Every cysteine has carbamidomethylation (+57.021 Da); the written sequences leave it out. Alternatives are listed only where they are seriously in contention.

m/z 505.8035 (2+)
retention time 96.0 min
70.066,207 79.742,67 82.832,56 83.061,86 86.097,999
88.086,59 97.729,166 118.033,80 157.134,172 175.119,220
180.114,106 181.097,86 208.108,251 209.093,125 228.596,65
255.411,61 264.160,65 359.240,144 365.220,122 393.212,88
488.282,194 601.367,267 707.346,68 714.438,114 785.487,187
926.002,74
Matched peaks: 175.119 (y1) | 359.240 (y3) | 488.282 (y4) | 601.367 (y5) | 785.487 (y7) | 208.108 (b2-18) | 209.093 (b2-17) | 393.212 (b4-17) | 70.066 (Imm-P) | 86.097 (Imm-L/I)
Peptide call: QPALLEALR (0.99)
Modifications: none
Formula: C45H79N13O13
Mass error: +0.4 ppm
Backbone bonds with an ion: 5 of 8
Species: Chlamydomonas reinhardtii
Neutral mass: 1009.592 Da
Order not fixed by the main ion series: Q1-P2, A3-L4, A7-L8

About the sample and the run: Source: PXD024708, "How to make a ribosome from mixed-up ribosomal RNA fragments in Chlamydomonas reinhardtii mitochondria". The sample originates from Chlamydomonas reinhardtii. The sample was digested using trypsin. Spectra from Q Exactive.